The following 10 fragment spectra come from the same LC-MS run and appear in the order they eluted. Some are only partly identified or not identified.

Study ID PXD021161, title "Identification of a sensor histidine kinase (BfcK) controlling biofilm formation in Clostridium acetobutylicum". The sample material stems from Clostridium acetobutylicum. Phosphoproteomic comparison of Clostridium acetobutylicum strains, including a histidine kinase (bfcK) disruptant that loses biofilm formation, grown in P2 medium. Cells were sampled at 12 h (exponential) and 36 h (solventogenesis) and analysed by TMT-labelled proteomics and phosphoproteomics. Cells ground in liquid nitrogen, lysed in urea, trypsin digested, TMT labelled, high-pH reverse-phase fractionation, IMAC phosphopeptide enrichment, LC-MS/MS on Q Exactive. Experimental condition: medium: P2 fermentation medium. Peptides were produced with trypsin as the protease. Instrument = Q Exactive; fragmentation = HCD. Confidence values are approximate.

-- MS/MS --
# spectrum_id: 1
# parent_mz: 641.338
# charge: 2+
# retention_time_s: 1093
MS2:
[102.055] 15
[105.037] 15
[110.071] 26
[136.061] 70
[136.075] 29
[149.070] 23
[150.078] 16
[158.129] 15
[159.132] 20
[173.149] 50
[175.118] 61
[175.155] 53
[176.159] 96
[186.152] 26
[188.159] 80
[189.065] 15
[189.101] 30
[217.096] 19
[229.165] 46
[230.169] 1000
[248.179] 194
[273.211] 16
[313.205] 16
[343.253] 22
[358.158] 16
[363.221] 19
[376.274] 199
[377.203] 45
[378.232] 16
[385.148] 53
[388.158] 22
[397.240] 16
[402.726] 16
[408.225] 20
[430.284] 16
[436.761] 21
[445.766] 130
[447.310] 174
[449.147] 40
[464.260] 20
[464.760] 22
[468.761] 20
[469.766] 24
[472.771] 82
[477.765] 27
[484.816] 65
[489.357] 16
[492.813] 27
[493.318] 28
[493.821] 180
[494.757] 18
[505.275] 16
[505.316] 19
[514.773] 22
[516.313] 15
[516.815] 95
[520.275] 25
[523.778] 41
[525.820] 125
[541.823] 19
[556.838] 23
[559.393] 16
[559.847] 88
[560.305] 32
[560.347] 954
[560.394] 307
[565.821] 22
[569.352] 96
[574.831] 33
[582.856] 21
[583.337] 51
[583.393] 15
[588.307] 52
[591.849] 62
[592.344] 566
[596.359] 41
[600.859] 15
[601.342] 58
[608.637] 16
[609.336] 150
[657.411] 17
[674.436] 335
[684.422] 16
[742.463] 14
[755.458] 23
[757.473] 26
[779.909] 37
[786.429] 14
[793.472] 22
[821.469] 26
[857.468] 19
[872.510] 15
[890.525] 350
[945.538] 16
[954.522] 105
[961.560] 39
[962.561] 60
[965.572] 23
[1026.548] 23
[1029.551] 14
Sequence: not identified

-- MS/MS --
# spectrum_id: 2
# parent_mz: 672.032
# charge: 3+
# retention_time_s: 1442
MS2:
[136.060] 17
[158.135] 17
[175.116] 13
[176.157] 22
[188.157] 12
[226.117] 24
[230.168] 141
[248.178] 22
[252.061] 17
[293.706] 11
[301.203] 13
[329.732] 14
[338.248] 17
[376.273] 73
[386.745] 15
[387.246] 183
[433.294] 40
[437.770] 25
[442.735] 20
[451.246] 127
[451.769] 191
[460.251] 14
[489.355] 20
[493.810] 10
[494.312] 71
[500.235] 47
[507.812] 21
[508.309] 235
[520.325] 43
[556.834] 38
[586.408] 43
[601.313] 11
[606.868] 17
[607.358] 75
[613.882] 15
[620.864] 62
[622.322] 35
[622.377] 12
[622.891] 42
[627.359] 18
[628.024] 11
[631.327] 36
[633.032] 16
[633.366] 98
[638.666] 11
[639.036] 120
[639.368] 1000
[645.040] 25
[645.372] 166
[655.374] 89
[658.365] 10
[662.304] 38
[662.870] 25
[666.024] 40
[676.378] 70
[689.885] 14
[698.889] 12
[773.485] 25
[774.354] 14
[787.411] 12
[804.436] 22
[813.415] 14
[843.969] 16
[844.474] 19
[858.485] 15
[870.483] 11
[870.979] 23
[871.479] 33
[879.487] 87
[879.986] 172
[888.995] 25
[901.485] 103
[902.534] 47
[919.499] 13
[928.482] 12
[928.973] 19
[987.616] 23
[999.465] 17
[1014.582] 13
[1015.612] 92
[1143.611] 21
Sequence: [TMT6plex]-AK[TMT6plex]DELPQS[Phospho]SSGK[TMT6plex]
Assignment confidence: 98%
Peak assignments: 226.12 (PQ internal) | 230.17 (whole tag) | 301.20 (b_1+) | 329.73 (b_2++) | 376.27 (y_1+) | 387.25 (b_3++) | 433.29 (y_2+) | 451.25 (y_7-H3PO4++) | 451.77 (b_4++) | 500.24 (y_7++) | 508.31 (b_5++) | 520.33 (y_3+) | 556.83 (b_6++) | 607.36 (y_4+) | 620.86 (b_7++) | 639.37 (prec-H3PO4+++) | 655.37 (b_8-H3PO4++) | 666.02 (prec-H2O+++) | 676.38 (y_5-H3PO4+) | 698.89 (b_9-H3PO4++) | 773.49 (b_3+) | 774.35 (y_5+) | 804.44 (y_6-H3PO4+) | 901.49 (y_7-H3PO4+) | 902.53 (b_4+) | 987.62 (a_5+) | 999.47 (y_7+) | 1015.61 (b_5+) | 1143.61 (y_9-H3PO4+)

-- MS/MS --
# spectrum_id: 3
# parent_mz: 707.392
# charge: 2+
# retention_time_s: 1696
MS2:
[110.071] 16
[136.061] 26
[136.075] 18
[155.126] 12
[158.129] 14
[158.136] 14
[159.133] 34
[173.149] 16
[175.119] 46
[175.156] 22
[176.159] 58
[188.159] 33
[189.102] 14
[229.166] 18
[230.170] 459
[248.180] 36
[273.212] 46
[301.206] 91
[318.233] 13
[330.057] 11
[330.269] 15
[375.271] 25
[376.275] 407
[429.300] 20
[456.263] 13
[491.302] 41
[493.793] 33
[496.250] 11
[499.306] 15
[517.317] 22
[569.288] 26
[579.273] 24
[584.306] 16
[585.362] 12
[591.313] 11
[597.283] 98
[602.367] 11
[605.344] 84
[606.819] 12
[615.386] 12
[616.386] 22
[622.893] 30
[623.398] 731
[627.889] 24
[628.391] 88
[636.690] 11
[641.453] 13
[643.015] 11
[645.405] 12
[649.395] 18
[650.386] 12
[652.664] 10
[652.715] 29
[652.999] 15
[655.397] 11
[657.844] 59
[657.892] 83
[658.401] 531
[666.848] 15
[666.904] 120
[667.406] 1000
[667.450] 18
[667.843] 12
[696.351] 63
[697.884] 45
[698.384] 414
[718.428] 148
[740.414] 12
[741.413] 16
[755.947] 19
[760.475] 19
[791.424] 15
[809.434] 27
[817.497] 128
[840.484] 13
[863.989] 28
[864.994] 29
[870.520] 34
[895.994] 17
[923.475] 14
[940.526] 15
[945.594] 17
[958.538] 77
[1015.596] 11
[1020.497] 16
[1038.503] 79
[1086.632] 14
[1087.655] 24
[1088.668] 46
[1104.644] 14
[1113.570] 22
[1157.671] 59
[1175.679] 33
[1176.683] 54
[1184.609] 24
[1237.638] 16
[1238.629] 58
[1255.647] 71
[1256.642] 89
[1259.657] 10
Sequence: unidentified

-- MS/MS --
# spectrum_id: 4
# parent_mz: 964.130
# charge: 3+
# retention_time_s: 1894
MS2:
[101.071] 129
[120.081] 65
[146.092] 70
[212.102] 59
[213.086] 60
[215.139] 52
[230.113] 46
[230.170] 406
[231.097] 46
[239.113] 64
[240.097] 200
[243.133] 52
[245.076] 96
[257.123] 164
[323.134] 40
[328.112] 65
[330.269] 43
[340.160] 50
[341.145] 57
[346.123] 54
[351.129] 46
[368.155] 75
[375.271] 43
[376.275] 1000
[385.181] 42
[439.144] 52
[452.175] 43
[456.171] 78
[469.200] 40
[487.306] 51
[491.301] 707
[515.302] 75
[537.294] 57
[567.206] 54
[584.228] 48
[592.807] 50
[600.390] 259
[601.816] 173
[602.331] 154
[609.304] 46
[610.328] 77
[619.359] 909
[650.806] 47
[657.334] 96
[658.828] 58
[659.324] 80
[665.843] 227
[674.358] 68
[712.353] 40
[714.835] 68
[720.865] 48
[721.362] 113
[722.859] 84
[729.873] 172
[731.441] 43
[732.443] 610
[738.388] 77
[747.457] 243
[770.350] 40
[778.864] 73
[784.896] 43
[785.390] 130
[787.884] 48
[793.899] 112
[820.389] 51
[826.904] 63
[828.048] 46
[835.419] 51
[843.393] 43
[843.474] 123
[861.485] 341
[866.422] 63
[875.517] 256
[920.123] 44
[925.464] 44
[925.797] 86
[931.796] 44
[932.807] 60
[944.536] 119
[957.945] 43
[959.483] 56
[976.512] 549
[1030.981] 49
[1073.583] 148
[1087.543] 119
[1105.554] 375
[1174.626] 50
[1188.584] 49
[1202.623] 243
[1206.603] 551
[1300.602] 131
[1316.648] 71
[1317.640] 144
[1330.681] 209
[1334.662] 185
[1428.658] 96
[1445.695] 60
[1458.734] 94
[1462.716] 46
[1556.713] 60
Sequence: none found

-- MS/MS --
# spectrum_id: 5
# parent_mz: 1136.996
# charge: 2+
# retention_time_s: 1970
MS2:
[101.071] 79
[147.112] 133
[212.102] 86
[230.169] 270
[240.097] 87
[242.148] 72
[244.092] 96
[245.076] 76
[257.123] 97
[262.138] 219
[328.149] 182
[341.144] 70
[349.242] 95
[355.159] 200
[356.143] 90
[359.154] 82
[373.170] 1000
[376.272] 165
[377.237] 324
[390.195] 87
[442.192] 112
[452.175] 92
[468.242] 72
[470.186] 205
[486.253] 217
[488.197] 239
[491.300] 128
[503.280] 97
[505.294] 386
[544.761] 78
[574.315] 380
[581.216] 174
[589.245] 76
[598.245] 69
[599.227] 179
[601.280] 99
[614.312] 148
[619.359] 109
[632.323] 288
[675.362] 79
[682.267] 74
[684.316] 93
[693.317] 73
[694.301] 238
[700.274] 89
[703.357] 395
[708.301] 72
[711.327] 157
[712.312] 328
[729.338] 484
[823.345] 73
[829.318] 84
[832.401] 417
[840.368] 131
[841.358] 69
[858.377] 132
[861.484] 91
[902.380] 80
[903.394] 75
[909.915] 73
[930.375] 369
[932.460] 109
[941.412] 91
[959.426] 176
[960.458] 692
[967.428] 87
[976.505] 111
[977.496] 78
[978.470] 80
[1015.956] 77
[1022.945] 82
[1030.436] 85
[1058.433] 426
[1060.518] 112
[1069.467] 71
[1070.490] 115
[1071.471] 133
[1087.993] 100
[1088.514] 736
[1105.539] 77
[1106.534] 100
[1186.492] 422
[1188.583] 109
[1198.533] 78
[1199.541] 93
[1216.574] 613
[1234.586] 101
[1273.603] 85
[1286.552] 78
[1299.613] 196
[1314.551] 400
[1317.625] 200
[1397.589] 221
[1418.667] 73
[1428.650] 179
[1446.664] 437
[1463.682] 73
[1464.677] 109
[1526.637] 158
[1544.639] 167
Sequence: no reliable match

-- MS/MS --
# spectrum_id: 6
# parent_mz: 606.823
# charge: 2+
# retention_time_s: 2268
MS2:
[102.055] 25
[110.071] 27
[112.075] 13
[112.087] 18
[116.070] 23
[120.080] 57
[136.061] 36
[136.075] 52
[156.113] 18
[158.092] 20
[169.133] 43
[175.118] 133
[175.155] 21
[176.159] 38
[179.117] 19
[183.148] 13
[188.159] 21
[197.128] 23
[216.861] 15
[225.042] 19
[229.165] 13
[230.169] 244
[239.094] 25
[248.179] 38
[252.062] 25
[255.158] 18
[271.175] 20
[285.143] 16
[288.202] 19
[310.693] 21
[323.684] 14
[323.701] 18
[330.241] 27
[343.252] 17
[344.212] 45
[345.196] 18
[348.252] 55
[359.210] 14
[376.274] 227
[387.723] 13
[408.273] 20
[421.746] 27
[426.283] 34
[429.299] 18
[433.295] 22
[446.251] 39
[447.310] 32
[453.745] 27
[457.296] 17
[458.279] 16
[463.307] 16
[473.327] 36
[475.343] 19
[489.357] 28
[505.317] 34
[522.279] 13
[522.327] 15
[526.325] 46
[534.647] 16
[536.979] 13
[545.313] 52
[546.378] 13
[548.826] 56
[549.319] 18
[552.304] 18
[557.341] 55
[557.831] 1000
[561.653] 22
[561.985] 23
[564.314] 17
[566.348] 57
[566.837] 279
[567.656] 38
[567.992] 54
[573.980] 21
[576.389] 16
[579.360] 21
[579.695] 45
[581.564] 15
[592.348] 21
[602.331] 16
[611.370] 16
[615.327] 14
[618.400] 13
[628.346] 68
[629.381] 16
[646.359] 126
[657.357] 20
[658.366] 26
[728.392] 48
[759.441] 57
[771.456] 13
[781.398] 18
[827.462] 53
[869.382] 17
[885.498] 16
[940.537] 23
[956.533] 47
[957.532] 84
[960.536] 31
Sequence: [TMT6plex]-NIS[Phospho]MAVIR
Assignment confidence: 95%
Peak assignments: 112.09 (R-NH3 immonium) | 158.09 (y_1-NH3+) | 175.12 (y_1+) | 230.17 (whole tag) | 271.18 (y_2-NH3+) | 288.20 (y_2+) | 344.21 (b_1+) | 429.30 (a_2+) | 457.30 (b_2+) | 526.33 (b_3-H3PO4+) | 557.83 (prec-H3PO4++) | 657.36 (b_4-H3PO4+) | 658.37 (y_6-H3PO4+) | 728.39 (b_5-H3PO4+) | 771.46 (y_7-H3PO4+) | 827.46 (b_6-H3PO4+) | 940.54 (b_7-H3PO4+)

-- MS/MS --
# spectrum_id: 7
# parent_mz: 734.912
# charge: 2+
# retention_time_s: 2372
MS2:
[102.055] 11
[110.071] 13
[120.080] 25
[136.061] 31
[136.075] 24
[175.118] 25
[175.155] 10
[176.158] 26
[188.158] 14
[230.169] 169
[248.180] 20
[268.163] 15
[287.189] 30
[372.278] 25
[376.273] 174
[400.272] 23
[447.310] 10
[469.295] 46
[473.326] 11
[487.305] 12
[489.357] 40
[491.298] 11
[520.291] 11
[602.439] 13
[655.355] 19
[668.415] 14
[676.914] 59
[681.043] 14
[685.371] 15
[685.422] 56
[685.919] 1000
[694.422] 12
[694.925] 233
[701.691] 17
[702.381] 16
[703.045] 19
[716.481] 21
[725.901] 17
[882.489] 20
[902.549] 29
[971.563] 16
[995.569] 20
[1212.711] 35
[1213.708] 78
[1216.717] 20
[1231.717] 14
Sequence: [TMT6plex]-GIS[Phospho]GENLLK[TMT6plex]
Assignment confidence: 98%
Peak assignments: 102.06 (E immonium) | 230.17 (whole tag) | 287.19 (b_1+) | 372.28 (a_2+) | 376.27 (y_1+) | 400.27 (b_2+) | 469.30 (b_3-H3PO4+) | 489.36 (y_2+) | 602.44 (y_3+) | 655.36 (b_5-H3PO4+) | 685.92 (prec-H3PO4++) | 716.48 (y_4+) | 725.90 (prec-H2O++) | 882.49 (b_7-H3PO4+) | 902.55 (y_6+) | 971.56 (y_7-H3PO4+) | 995.57 (b_8-H3PO4+)

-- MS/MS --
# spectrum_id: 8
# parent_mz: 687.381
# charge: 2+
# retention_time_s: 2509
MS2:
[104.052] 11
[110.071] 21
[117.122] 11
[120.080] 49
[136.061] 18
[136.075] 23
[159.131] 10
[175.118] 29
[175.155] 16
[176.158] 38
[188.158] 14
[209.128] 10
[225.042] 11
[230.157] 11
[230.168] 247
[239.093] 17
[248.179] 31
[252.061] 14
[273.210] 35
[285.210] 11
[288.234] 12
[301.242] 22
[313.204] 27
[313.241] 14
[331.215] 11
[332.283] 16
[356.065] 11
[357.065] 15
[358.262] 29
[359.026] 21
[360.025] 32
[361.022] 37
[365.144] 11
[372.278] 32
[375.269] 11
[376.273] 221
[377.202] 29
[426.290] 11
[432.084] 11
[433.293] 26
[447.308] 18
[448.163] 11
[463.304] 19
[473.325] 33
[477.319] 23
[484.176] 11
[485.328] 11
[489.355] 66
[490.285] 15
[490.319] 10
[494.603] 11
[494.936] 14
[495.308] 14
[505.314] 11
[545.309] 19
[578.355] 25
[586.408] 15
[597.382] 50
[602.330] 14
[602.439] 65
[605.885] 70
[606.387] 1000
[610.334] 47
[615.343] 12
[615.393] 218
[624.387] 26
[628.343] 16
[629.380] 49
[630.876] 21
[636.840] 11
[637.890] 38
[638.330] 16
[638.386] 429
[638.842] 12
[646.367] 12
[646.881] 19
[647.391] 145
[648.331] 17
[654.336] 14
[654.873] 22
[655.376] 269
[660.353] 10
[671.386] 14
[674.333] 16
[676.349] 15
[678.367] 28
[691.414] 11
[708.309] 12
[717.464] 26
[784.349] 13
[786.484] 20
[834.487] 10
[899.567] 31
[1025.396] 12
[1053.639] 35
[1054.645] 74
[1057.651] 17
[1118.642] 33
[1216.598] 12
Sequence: [TMT6plex]-M[Oxidation]IS[Phospho]DIIK[TMT6plex]
Assignment confidence: 85%
Peak assignments: 104.05 (M immonium) | 230.17 (whole tag) | 358.26 (y_1-H2O+) | 376.27 (y_1+) | 377.20 (b_1+) | 426.29 (b_2-CH4SO+) | 489.36 (y_2+) | 490.29 (b_2+) | 602.44 (y_3+) | 638.39 (prec-H3PO4++) | 655.38 (prec-CH4SO++) | 674.33 (b_4-H3PO4+) | 678.37 (prec-H2O++) | 708.31 (b_4-CH4SO+) | 717.46 (y_4+) | 786.48 (y_5-H3PO4+) | 899.57 (y_6-H3PO4+)

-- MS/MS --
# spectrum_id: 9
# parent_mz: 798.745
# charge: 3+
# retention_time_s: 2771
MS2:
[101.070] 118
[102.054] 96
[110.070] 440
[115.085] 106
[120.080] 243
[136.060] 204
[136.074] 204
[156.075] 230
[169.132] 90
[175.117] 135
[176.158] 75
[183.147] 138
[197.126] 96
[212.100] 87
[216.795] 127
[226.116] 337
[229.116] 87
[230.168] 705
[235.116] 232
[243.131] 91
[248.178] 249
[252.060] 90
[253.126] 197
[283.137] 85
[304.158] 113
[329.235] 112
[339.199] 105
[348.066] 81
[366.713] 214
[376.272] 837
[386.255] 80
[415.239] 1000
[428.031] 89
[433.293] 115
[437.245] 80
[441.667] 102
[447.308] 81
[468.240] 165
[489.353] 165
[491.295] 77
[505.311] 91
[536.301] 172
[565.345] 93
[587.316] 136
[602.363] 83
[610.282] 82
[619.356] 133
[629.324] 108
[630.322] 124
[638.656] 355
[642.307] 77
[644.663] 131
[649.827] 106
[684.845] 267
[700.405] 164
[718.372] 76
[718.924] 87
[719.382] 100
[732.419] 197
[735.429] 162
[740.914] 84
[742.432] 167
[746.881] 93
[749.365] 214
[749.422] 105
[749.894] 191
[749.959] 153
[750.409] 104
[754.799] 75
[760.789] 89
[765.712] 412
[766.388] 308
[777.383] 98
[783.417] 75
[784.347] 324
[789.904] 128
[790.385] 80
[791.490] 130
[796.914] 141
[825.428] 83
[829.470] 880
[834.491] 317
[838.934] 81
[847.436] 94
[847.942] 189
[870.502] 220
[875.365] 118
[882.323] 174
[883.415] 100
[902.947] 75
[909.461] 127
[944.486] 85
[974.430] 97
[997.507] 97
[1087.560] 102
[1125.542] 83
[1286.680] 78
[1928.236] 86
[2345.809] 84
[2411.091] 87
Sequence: [TMT6plex]-ELDLVAM[Oxidation]S[Phospho]PNAVPPVC[Carbamidomethyl]K[TMT6plex]
Assignment confidence: 80%
Peak assignments: 102.05 (E immonium) | 230.17 (whole tag) | 283.14 (PNA internal) | 366.71 (y_4++) | 376.27 (y_1+) | 415.24 (y_5++) | 536.30 (y_2+) | 587.32 (b_3+) | 700.41 (b_4+) | 732.42 (y_4+) | 829.47 (y_5+) | 870.50 (b_6+)

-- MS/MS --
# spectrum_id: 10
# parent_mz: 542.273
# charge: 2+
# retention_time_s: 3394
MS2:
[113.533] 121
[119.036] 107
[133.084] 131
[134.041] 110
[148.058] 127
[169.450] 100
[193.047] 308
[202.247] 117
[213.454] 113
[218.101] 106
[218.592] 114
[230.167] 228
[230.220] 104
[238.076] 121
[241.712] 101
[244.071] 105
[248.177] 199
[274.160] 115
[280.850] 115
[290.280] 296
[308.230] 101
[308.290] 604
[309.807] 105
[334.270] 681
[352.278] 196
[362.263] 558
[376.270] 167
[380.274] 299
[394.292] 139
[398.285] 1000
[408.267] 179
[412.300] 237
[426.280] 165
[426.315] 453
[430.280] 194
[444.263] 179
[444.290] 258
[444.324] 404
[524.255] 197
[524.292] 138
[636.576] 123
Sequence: none found